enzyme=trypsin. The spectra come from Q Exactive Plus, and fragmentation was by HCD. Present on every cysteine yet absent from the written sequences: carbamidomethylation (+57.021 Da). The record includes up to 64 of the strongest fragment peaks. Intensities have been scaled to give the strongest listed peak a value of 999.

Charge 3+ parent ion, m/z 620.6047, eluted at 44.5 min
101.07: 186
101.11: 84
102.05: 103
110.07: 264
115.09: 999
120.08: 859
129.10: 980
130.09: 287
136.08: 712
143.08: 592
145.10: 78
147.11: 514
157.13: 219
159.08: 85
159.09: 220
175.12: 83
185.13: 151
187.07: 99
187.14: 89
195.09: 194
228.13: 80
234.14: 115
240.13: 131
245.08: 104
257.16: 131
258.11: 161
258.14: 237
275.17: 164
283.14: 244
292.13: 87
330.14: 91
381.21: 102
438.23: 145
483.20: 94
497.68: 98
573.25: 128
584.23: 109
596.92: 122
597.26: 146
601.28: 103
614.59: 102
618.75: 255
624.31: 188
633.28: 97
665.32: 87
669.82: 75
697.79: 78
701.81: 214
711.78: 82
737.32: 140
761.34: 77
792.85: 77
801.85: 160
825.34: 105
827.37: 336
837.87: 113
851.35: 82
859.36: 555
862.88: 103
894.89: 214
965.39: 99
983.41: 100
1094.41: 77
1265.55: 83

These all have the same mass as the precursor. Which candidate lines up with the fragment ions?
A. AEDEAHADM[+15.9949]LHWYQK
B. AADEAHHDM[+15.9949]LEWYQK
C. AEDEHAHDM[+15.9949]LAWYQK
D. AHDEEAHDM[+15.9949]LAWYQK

B

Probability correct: 99%
Fragment matches:
| m/z | ion |
|---|---|
| 101.07 | immonium Q |
| 101.11 | immonium K |
| 102.05 | immonium E |
| 110.07 | immonium H |
| 115.09 | a_2 |
| 129.10 | y_1-H2O |
| 130.09 | y_1-NH3 |
| 136.08 | immonium Y |
| 143.08 | b_2 |
| 147.11 | y_1 |
| 159.08 | internal AD-CO |
| 159.09 | immonium W |
| 187.07 | internal AD |
| 245.08 | internal DE |
| 257.16 | y_2-H2O |
| 258.11 | b_3 |
| 258.14 | y_2-NH3 |
| 275.17 | y_2 |
| 292.13 | internal YQ |
| 438.23 | y_3 |
| 497.68 | b_9++ |
| 573.25 | y_13+++ |
| 596.92 | y_14+++ |
| 597.26 | y_14+++ 13C |
| 601.28 | y_9-CH4SO++ |
| 614.59 | precursor-H2O+++ |
| 618.75 | b_11++ |
| 624.31 | y_4 |
| 633.28 | y_9++ |
| 669.82 | y_10-CH4SO++ |
| 701.81 | y_10++ |
| 711.78 | b_12++ |
| 737.32 | y_11++ |
| 792.85 | y_12-H2O++ |
| 801.85 | y_12++ |
| 827.37 | y_13-CH4SO++ |
| 859.36 | y_13++ |
| 862.88 | y_14-CH4SO++ |
| 894.89 | y_14++ |
| 1265.55 | y_9 |